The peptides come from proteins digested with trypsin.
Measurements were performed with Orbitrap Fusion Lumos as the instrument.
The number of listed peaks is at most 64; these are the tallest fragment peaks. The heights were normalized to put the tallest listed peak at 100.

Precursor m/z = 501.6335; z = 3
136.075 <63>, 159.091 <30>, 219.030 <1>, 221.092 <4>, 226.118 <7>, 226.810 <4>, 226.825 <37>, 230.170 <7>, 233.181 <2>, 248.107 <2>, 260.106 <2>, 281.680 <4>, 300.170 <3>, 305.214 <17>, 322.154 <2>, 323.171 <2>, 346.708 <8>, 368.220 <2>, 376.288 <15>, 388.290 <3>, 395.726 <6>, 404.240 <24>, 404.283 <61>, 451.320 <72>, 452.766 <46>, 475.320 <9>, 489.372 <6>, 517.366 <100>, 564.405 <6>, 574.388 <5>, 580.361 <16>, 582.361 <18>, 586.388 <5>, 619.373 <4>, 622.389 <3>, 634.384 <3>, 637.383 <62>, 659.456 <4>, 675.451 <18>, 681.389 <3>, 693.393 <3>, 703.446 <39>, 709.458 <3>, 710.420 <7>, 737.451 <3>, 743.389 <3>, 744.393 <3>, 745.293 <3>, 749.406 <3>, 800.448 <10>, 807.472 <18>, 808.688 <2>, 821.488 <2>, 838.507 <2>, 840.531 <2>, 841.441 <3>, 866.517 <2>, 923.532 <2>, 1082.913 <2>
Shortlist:
- [TMTpro]-VLWYGEK[TMTpro] | 0.99
Mods: a TMTpro tag on the N-terminus and a TMTpro tag on K7
Formula: C60[13C]14H113N11[15N]4O17
Monoisotopic mass: 1501.8790 Da
Error: -0.2 ppm
Share of listed intensity explained: 66%
Backbone bonds with an ion: 6 of 6
Precursor neutral mass: 1501.879 Da
Residues whose order the peaks leave open: none
Assigned peaks: b2 = 517.366, y1 = 451.320, immonium Y = 136.075, y3 = 637.383, b1 = 404.283, b3 = 703.446, immonium W = 159.091, a3 = 675.451, intact tag = 305.214, y2 = 580.361, a1 = 376.288, y4 = 800.448, a2 = 489.372, y2-18^2 = 281.680, y3-18 = 619.373, YG internal = 221.092, LW internal = 300.170, b5 = 923.532, b4 = 866.517